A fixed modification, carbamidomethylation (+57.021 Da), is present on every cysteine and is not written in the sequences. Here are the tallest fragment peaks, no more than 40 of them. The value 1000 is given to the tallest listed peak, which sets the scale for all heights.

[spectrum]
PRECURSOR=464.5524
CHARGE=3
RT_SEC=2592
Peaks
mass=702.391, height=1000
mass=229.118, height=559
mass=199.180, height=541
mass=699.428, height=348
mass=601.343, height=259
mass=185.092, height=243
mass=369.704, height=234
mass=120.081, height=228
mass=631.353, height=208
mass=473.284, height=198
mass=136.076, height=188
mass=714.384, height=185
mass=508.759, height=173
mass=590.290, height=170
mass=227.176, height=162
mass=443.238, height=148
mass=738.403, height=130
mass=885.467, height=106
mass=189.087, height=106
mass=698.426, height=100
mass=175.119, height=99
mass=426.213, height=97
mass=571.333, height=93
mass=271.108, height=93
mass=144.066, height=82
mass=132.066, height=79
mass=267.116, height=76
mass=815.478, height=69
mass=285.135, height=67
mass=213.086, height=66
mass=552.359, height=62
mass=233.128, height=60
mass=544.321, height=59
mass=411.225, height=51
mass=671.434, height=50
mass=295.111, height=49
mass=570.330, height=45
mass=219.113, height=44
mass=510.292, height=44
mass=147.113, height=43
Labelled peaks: 120.08 -> immonium F; 136.08 -> immonium Y; 175.12 -> y_1+; 185.09 -> a_2+; 213.09 -> b_2+; 369.70 -> y_6++; 426.21 -> y_10+++; 443.24 -> y_7++; 473.28 -> y_4+; 508.76 -> y_8++; 590.29 -> y_9++; 601.34 -> y_5+; 738.40 -> y_6+; 885.47 -> y_7+
Best candidate: DPYMFHQANLR
Conf.: 90%
Mods: none | Precursor mass error: -7.1 ppm | Bonds covered: 8 of 10 | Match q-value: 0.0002 | Protein match: DNA, SC005 (AO090005001484, Q2UPW2) | Residues: 542-552 | Organism: Aspergillus oryzae | Neutral mass: 1390.635 Da | Stretches of unproven order: A8-L10

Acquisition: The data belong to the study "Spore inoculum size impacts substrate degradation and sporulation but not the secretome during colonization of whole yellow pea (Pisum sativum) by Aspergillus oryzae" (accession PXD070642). Species in the dataset: Lathyrus oleraceus and Aspergillus oryzae RIB40. Recorded for this sample: material: aqueous extract of colonized pea; time: 7 days; medium: whole yellow pea (solid-state fermentation). Protease for the digest: trypsin. Instrument = Orbitrap Exploris 480.